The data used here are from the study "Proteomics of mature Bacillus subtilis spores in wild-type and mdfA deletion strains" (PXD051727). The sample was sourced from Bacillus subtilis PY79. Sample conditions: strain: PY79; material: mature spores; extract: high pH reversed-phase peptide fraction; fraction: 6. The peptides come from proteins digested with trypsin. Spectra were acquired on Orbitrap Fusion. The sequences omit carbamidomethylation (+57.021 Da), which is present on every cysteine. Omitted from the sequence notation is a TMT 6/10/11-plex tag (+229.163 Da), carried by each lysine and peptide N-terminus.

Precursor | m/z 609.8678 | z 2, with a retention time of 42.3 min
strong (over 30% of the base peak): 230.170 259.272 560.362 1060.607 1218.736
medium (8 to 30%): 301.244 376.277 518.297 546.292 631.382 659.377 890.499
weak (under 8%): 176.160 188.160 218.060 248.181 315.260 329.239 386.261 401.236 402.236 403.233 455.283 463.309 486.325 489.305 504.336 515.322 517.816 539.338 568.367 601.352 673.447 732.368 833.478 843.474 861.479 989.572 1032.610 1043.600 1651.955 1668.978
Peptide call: VGCIPSK, 0.99
Modifications: only the fixed ones | Molecular formula: C48[13C]8H97N11[15N]2O14S | Matched intensity: 57% | Species: Bacillus subtilis | Neutral mass: 1217.721 Da | Termini: one end was not made by the enzyme
Identified fragments: 230.170 is tag ion, 301.244 is a1, 329.239 is b1, 376.277 is y1, 386.261 is b2, 463.309 is y2, 518.297 is a3, 546.292 is b3, 560.362 is y3, 601.352 is prec-NH3++, 631.382 is a4, 659.377 is b4, 673.447 is y4, 833.478 is y5, 890.499 is y6, 1218.736 is prec